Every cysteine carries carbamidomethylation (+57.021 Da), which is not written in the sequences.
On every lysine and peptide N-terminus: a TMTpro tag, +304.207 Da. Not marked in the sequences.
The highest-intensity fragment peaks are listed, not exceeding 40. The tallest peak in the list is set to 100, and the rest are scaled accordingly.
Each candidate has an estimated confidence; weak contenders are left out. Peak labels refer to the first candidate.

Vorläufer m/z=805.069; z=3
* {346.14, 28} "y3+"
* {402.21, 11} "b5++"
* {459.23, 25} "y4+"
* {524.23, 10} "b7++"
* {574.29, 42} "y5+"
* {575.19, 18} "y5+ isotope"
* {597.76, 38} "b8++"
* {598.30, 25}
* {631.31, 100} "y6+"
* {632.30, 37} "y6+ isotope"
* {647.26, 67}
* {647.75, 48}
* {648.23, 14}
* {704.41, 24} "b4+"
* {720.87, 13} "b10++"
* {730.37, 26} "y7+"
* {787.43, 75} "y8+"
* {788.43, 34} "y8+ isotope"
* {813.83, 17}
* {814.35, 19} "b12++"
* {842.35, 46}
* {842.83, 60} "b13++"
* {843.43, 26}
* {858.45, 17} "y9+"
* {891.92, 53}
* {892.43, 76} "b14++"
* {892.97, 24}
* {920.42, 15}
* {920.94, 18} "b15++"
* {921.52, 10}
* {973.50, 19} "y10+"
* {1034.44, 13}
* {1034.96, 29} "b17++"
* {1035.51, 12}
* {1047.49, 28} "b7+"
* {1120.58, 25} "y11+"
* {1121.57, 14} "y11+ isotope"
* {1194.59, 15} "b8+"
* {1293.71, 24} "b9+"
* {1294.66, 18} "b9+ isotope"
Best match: DGNLVEDFVFDAGVGDIGNR
Confidence: 0.99
Mods: only the fixed ones; Calculated mass: 2412.1882 Da; Backbone bonds with an ion: 13 of 19; Protein match: L-2-hydroxyglutarate dehydrogenase, mitochondrial (L2HGDH, Q9H9P8); Position in protein: 412-431; Precursor neutral mass: 2412.185 Da

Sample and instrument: Sample source (organism): Homo sapiens. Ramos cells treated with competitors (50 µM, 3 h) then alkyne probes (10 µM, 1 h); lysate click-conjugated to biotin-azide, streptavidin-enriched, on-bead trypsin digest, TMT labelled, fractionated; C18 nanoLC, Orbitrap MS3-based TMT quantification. Digestion was done with trypsin. Ion dissociation was performed by CID. Expect fragment mass errors of up to 0.5 m/z.